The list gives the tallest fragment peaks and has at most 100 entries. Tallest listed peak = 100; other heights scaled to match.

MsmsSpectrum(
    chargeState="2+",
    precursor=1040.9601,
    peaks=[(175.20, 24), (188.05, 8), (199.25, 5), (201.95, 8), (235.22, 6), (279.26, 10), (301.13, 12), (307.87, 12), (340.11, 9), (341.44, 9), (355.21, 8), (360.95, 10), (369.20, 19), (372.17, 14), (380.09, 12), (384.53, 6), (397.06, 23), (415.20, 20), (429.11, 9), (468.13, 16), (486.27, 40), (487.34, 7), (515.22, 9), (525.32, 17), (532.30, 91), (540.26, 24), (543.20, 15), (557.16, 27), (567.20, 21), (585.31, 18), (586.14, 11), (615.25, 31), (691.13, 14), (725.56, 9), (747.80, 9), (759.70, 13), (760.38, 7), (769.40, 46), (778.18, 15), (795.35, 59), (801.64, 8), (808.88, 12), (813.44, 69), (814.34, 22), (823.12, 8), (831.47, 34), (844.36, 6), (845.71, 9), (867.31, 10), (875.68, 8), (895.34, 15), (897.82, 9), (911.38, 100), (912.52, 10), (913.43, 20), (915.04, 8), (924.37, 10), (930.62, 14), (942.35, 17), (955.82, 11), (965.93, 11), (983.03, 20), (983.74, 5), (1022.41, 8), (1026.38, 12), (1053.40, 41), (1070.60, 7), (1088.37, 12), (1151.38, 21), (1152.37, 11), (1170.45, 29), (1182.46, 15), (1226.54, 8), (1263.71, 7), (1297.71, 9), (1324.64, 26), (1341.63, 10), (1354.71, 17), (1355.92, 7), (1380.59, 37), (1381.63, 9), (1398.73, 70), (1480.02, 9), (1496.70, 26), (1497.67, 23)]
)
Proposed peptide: VASGGGGVGDGVQEPTT(+79.97)GNWR
Confidence in the match: moderate
Alternatives: VASGGGGVGDGVQEPT(+79.97)TGNWR (very weak)
From protein: Dynamin-1-like protein (DNM1L, O00429)
Protein positions: 570-590
Species: Homo sapiens
Measured neutral mass: 2079.906 Da
Explained peaks, assuming the first:
y1	175.20
b5-NH3	355.21
b5	372.17
b6	429.11
b7	486.27
b7 M+1	487.34
y4-NH3	515.22
y4	532.30
b8	585.31
y5-H3PO4	615.25
y7-H3PO4	813.44
y7	911.38
b12	913.43
y8-H2O	1022.41
y9-H3PO4	1070.60
b14	1170.45
y11-H3PO4	1226.54
y11	1324.64
y12-H3PO4	1341.63
y13-H3PO4	1398.73
y13	1496.70

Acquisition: The sample was sourced from Homo sapiens. Recorded for this sample: material: purified recombinant Drp1 protein; extract: in-gel trypsin digest. Instrument of acquisition: Orbitrap Fusion. The fragment scans are low resolution (about ±0.5 m/z).